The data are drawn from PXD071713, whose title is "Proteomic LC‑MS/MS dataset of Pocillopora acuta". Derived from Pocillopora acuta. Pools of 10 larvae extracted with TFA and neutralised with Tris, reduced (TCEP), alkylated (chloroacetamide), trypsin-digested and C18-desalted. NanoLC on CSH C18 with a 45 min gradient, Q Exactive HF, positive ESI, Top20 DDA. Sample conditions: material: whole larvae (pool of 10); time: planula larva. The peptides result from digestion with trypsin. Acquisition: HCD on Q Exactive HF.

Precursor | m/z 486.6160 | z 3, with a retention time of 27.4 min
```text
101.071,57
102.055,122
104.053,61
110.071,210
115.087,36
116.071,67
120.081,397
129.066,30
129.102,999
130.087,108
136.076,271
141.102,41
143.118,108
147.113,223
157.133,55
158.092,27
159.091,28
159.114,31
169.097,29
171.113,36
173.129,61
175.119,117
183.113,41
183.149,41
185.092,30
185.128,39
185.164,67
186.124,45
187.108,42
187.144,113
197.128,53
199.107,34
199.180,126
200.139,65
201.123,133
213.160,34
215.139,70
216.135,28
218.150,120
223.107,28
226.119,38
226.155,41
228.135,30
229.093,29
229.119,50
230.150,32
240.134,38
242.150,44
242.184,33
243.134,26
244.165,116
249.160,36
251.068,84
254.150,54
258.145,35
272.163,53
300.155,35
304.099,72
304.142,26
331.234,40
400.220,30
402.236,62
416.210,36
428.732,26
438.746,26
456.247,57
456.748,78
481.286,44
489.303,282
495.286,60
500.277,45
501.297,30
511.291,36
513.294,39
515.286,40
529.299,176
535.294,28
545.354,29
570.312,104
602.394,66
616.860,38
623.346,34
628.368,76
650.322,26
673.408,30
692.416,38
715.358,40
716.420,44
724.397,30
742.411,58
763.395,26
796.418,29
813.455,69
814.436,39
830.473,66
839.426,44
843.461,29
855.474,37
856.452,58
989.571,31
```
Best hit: TKADLVNNLGTIAK 99%
Modifications: none
Elemental formula: C63H112N18O21
Calculated mass: 1456.8249 Da
Mass error: +0.8 ppm
Bond coverage: 10 of 13
Neutral mass: 1456.826 Da
Termini: one end was not made by the enzyme
Order not shown by the fragments: T1-K2, A3-D4, G10-T11
Fragment annotation:
129.10	y1-H2O
130.09	y1-NH3
147.11	y1
200.14	y2-H2O
201.12	y2-NH3
218.15	y2
230.15	b2
254.15	internal LGT-H2O
272.16	internal LGT
300.16	internal ADL
331.23	y3
416.21	b4
428.73	b8(2+)
489.30	y5
511.29	b5-H2O
529.30	b5
602.39	y6
628.37	b6
724.40	b7-H2O
742.41	b7
813.46	y8-NH3
830.47	y8
839.43	b8-NH3
856.45	b8